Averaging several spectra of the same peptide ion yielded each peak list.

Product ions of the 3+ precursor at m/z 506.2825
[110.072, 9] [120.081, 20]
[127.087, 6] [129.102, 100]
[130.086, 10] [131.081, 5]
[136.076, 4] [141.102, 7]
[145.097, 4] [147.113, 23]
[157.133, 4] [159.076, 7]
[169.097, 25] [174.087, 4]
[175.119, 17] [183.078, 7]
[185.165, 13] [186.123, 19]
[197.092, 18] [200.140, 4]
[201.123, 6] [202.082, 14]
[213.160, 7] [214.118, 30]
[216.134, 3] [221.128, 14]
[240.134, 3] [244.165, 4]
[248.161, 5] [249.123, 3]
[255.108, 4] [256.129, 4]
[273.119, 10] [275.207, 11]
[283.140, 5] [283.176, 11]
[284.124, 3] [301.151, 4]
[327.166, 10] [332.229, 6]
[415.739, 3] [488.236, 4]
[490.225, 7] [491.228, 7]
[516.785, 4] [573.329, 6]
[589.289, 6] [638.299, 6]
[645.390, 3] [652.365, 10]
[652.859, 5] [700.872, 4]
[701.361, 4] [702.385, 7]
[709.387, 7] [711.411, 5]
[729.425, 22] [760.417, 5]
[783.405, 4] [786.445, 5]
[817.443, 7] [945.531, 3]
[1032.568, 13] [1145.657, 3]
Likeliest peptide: VNSALSK[+57.0215]DEQIKK [45%] or VNSALSKD[+57.0215]EQIKK [25%] or VNSALSKDEQIK[+57.0215]K [20%] or VNSALSKDE[+57.0215]QIKK [10%]
Too few site-determining ions to place the modification firmly.
Protein match: Outer membrane lipoprotein DolP (dolP, P64596)
Protein's organism: Escherichia coli
Fragment annotation for the first candidate:
ion	m/z
y1-H2O+	129.102
y1-NH3+	130.086
y1+	147.113
a2+	186.123
b2-NH3+	197.092
b2+	214.118
internal NSA-H2O	255.108
internal NSA	273.119
y2+	275.207
b3-H2O+	283.140
b3-NH3+	284.124
b3+	301.151
y8++	516.785
y9++	573.329
y5+	645.390
y11++	652.365
y11++ 13C	652.859
y12-NH3++	700.872
y12++	709.387
y6+	760.417
y7+	945.531
y8+	1032.568
y9+	1145.657

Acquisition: The sample material stems from Escherichia coli. These are HCD spectra.